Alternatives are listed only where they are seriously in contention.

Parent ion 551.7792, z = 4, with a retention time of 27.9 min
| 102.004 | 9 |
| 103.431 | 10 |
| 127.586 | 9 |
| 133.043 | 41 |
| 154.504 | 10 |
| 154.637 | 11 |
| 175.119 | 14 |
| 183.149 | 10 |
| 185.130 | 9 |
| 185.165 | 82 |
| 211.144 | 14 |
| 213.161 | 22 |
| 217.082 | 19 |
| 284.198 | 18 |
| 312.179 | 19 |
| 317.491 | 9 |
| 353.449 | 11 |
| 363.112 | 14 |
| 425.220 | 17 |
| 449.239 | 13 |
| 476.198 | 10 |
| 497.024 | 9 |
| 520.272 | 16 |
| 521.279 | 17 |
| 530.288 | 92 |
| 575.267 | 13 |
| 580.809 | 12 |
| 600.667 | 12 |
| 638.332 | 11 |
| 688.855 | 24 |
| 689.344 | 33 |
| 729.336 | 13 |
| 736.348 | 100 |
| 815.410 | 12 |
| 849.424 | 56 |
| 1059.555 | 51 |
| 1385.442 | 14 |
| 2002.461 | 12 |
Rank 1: VIAMC[Carbamidomethyl]PGVTDTPLISEAHHR
How sure: very high, 99%
Alternative assignments: nothing close
Modifications: carbamidomethylation on C5; Calculated mass: 2203.0878 Da; Precursor mass error: -0.0 ppm; Intensity explained: 83%; Protein match: C2H2-type domain-containing protein (ANN_24054, A0ABQ8S2P2); Protein positions: 308-327; Neutral mass: 2203.088 Da; Order not fixed by the main ion series: V1-I2, M4-C5, P6-G7, P12-L13, S15-E16
Labelled peaks: 736.348 = y6, 530.288 = y9^2, 185.165 = a2, 849.424 = y7, 1059.555 = y9, 133.043 = immonium C(cam), 688.855 = y12^2, 213.161 = b2, 217.082 = internal TD, 312.179 = y2, 284.198 = b3, 521.279 = y9-H2O^2, 425.220 = y7^2, 520.272 = y4, 175.119 = y1, 211.144 = internal PL, 363.112 = internal AMC[Carbamidomethyl], 449.239 = y3, 729.336 = b7, 575.267 = b5, 580.809 = y10^2, 815.410 = y15^2, 638.332 = y11^2, 183.149 = internal PL-CO, 476.198 = internal IAMC[Carbamidomethyl], 185.130 = internal IA

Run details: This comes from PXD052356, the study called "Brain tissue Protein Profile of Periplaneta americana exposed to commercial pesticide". Sample origin: Periplaneta americana. Experimental condition: material: brain tissue; treatment: commercial pesticide (Laxman Rekha). The proteins had been digested by trypsin. Mass spectrometer: Q Exactive. Fragmentation method: HCD.